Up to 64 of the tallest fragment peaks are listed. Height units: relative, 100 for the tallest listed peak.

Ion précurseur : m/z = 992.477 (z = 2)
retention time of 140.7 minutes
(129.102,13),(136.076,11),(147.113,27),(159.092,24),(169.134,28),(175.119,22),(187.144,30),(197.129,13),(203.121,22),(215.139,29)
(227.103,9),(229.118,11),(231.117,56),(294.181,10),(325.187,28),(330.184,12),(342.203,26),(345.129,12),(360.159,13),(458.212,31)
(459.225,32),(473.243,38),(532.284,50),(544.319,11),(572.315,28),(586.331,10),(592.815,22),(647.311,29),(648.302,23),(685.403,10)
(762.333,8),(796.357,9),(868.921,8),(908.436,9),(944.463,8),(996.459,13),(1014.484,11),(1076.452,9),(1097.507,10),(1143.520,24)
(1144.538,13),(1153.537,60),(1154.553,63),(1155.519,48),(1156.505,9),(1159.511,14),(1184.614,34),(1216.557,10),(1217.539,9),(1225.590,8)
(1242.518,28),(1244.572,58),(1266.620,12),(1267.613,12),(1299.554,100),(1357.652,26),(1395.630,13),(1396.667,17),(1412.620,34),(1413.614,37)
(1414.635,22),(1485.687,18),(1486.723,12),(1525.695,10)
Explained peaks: immonium Y at 136.076; y(1) at 175.119; a(2) at 203.121; b(2) at 231.117; b(3) at 330.184; int(VEL) at 342.203; int(MVE) at 360.159; b(4) at 459.225; int(MVEL) at 473.243; y(5) at 532.284; a(5) at 544.319; b(5) at 572.315; y(6) at 647.311; b(6) at 685.403; y(7) at 762.333; y(11) at 1242.518; y(12) at 1299.554; y(13) at 1412.620; y(13) iso1 at 1413.614; y(14) at 1525.695
Best match: VMVELLGSYTEDN[+0.9840]ASQAR
Probability correct: 90%
Formula: C83H134N22O32S | Monoisotopic mass: 1982.9255 Da | Bond coverage: 10 of 17 | Protein: Eukaryotic translation initiation factor 3 subunit M (EIF3M, Q7L2H7) | Taxon: Homo sapiens | Neutral mass: 1982.939 Da | Order not fixed by the main ion series: V1-M2, S8-E11, A14-A17

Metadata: The biological source of the sample is Homo sapiens. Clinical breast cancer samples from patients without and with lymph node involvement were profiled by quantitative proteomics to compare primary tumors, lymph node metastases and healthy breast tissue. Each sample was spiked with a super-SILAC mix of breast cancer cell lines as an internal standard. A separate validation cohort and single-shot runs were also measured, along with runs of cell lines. Sample conditions: strain: MCF7; material: cell line. Cleavage enzyme: trypsin. Precursor fragmentation: HCD.